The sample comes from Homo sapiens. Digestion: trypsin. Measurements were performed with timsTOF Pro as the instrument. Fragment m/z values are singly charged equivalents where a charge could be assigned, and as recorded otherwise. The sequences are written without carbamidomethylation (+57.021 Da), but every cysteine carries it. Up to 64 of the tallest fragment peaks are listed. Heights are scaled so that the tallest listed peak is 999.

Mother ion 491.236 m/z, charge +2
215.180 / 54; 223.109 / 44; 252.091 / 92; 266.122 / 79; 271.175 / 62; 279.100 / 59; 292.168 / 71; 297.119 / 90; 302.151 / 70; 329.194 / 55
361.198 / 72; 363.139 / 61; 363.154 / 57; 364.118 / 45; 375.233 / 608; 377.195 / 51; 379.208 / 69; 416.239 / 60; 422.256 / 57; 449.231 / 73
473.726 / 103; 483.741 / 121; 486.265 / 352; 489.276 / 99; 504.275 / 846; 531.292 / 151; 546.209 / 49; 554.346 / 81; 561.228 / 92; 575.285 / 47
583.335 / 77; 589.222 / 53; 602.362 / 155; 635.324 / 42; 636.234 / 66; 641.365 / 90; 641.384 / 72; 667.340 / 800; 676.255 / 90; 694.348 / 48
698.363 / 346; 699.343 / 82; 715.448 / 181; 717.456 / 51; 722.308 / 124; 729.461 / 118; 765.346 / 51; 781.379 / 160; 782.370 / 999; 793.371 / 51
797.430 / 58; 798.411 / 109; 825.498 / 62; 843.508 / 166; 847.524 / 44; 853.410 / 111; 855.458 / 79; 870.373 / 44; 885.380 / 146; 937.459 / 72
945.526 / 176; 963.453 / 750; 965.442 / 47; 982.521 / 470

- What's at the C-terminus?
  Arginine (R).

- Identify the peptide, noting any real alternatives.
  QADYESLR (high)

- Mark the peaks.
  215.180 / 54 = unknown; 223.109 / 44 = unknown; 252.091 / 92 = unknown; 266.122 / 79 = unknown; 271.175 / 62 = y2-NH3; 279.100 / 59 = unknown; 292.168 / 71 = unknown; 297.119 / 90 = b3-H2O; 302.151 / 70 = unknown; 329.194 / 55 = unknown
361.198 / 72 = unknown; 363.139 / 61 = unknown; 363.154 / 57 = unknown; 364.118 / 45 = unknown; 375.233 / 608 = y3; 377.195 / 51 = unknown; 379.208 / 69 = unknown; 416.239 / 60 = unknown; 422.256 / 57 = unknown; 449.231 / 73 = unknown
473.726 / 103 = unknown; 483.741 / 121 = unknown; 486.265 / 352 = y4-H2O; 489.276 / 99 = unknown; 504.275 / 846 = y4; 531.292 / 151 = unknown; 546.209 / 49 = unknown; 554.346 / 81 = unknown; 561.228 / 92 = unknown; 575.285 / 47 = unknown
583.335 / 77 = unknown; 589.222 / 53 = b5-H2O; 602.362 / 155 = unknown; 635.324 / 42 = unknown; 636.234 / 66 = unknown; 641.365 / 90 = unknown; 641.384 / 72 = unknown; 667.340 / 800 = y5; 676.255 / 90 = b6-H2O; 694.348 / 48 = unknown
698.363 / 346 = unknown; 699.343 / 82 = unknown; 715.448 / 181 = unknown; 717.456 / 51 = unknown; 722.308 / 124 = unknown; 729.461 / 118 = unknown; 765.346 / 51 = y6-NH3; 781.379 / 160 = unknown; 782.370 / 999 = y6; 793.371 / 51 = unknown
797.430 / 58 = unknown; 798.411 / 109 = unknown; 825.498 / 62 = unknown; 843.508 / 166 = unknown; 847.524 / 44 = unknown; 853.410 / 111 = y7; 855.458 / 79 = unknown; 870.373 / 44 = unknown; 885.380 / 146 = unknown; 937.459 / 72 = unknown
945.526 / 176 = unknown; 963.453 / 750 = unknown; 965.442 / 47 = unknown; 982.521 / 470 = unknown